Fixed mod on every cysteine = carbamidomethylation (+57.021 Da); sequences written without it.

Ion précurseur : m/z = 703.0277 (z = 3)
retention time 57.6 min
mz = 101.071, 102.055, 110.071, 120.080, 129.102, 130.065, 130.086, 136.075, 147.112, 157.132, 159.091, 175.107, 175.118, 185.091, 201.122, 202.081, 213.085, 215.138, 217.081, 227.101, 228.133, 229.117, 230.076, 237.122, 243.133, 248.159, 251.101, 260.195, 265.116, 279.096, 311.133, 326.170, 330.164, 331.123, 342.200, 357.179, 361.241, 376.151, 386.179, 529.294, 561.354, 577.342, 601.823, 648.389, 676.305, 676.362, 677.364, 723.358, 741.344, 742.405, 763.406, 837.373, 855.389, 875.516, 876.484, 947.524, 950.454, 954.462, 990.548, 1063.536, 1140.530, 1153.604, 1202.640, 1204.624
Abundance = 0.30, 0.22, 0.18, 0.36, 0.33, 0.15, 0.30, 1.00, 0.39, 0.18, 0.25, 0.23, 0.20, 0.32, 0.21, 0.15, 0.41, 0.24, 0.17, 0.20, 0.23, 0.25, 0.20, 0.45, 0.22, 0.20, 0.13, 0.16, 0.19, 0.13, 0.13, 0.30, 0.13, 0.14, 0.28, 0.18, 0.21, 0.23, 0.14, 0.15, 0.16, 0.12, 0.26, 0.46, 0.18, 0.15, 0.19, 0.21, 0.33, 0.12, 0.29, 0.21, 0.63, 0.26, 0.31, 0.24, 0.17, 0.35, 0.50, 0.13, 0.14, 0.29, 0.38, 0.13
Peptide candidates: {"TSTHSNLNVYDNLSSILTK": "almost certain"}
Formula: C90H147N25O33; Precursor mass error: +0.9 ppm; Explained intensity: 36%; Backbone bonds with an ion: 10 of 18; Protein match: Radial spoke head protein 4 homolog A-like (LOC116302714, A0A6P8IN16); Protein positions: 27-45
Peak labels:
110.07 imm. H
129.10 y1-H2O
130.09 y1-NH3
136.08 imm. Y
147.11 y1
248.16 y2
361.24 y3
561.35 y5
648.39 y6
741.34 b7
837.37 b8-H2O
855.39 b8
875.52 y8
954.46 b9
990.55 y9
1153.60 y10

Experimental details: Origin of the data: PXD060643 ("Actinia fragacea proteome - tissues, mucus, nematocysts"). Species: Actinia fragacea. Experimental condition: extract: SDT buffer protein extract, trypsin digest. Proteins were subjected to digestion with trypsin. Acquired on Q Exactive HF.